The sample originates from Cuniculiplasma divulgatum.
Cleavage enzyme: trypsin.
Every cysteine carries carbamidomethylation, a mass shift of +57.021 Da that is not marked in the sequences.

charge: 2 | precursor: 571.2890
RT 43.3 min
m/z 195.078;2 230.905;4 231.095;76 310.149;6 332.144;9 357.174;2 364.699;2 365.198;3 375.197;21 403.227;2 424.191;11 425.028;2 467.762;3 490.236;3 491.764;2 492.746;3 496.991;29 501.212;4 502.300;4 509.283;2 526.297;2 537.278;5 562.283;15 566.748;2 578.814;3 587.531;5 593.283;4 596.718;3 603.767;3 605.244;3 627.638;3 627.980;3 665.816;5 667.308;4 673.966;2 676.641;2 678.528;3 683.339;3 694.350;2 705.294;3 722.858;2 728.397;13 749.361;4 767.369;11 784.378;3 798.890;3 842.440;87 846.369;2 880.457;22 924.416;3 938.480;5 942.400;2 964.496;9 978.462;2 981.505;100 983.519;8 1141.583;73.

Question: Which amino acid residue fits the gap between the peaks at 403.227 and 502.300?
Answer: The two peaks differ by 99.073; this matches valine (V), residue mass 99.068.

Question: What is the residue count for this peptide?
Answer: 11 residues in total.

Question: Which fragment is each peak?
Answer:
403.227 y3 +VER
502.300 y4 +V
728.397 y6 +PE
364.699 y6²⁺
842.440 y8 +GG
357.174 b4
938.480 y9-NH3
562.283 precursor-H2O²⁺
1141.583 precursor

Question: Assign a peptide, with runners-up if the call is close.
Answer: DAIGGPEVVER
Estimated probability: 90%

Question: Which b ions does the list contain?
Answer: b4.

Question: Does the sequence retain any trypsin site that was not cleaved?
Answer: Missed sites: 0.